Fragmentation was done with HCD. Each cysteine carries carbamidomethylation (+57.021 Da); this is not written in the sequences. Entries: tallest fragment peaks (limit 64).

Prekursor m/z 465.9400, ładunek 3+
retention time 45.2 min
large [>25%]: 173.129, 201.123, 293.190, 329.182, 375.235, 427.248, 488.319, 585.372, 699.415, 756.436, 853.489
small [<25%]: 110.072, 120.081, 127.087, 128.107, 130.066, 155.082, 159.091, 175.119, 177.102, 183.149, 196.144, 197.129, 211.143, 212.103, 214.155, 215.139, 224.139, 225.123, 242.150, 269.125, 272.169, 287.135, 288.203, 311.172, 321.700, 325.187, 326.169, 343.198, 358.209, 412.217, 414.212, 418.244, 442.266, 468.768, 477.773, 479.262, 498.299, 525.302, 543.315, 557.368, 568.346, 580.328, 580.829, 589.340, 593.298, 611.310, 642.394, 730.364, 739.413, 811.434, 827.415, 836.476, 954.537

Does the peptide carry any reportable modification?
No, none to report.

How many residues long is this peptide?
Number of residues: 14.

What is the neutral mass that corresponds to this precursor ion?
By the relation M = (m/z − 1.00728) × 3, M is 1394.798 Da.

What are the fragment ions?
175.119 (y1 +R) | 288.203 (y2 +L) | 375.235 (y3 +S) | 488.319 (y4 +L) | 585.372 (y5 +P) | 293.190 (y5 2+) | 642.394 (y6 +G) | 321.700 (y6 2+) | 699.415 (y7 +G) | 756.436 (y8 +G) | 853.489 (y9 +P) | 427.248 (y9 2+) | 954.537 (y10 +T) | 477.773 (y10 2+) | 201.123 (b2 +SI) | 329.182 (b3 +Q) | 442.266 (b4 +L) | 543.315 (b5 +T) | 811.434 (b9) | 358.209 (y3-NH3) | 568.346 (y5-NH3) | 739.413 (y8-NH3) | 418.244 (y9-H2O 2+) | 468.768 (y10-H2O 2+) | 589.340 (y12-H2O 2+) | 311.172 (b3-H2O) | 525.302 (b5-H2O) | 173.129 (a2) | 127.087 (internal-PG-CO) | 155.082 (internal-PG) | 183.149 (internal-PL-CO) | 197.129 (internal-LT-H2O) | 211.143 (internal-PL) | 212.103 (internal-PGG) | 214.155 (internal-IQ-CO) | 215.139 (internal-LT) | 242.150 (internal-IQ) | 269.125 (internal-PGGG) | 325.187 (internal-GGPL) | 343.198 (internal-QLT) | 479.262 (internal-PGGGPL)

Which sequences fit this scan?
SIQLTPGGGPLSLR
Chance of being right: 90%

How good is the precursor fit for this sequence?
With a calculated m/z of 465.9367, the error comes to +7.2 ppm.